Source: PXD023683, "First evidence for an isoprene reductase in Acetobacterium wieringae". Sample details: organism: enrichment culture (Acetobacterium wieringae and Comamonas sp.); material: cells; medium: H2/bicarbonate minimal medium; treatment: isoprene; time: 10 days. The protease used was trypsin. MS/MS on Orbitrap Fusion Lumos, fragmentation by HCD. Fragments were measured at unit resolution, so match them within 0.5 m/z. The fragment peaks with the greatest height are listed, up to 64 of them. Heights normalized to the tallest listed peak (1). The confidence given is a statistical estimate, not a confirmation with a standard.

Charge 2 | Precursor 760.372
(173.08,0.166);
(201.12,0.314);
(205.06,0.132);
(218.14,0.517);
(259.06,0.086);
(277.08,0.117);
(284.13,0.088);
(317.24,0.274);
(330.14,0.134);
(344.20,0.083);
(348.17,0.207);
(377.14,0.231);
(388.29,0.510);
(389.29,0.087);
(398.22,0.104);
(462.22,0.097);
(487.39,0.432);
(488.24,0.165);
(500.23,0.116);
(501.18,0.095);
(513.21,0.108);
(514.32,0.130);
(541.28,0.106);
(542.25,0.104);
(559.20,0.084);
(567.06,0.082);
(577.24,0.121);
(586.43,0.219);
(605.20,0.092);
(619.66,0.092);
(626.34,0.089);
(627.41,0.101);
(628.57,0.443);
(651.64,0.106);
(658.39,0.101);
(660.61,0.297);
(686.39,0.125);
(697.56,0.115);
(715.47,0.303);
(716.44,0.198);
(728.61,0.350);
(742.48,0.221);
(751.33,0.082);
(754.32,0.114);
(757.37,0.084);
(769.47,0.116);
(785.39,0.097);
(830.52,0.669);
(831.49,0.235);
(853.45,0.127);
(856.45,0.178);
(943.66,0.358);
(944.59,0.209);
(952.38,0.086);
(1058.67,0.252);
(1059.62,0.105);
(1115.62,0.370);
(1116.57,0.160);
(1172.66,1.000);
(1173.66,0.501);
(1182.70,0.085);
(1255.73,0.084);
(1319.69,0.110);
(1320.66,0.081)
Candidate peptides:
  AEM[+15.9949]GGDLDEVVAVAK, probability 99%
Modified residues: oxidation on M3 | Elemental formula: C63H106N16O25S | Calculated mass: 1518.7236 Da | Bond coverage: 12 of 14 | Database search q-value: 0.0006 | Neutral mass: 1518.729 Da
Peaks accounted for:
- 173.08: a2
- 201.12: b2
- 218.14: y2
- 317.24: y3
- 330.14: b3-18
- 348.17: b3
- 377.14: a4
- 388.29: y4
- 389.29: y4 M+1
- 462.22: b5
- 487.39: y5
- 488.24: y5 M+1
- 559.20: b6-18
- 577.24: b6
- 586.43: y6
- 660.61: y13(2+)
- 715.47: y7
- 751.33: p-18(2+)
- 830.52: y8
- 831.49: y8 M+1
- 943.66: y9
- 944.59: y9 M+1
- 1058.67: y10
- 1059.62: y10 M+1
- 1115.62: y11
- 1116.57: y11 M+1
- 1172.66: y12
- 1173.66: y12 M+1
- 1319.69: y13
- 1320.66: y13 M+1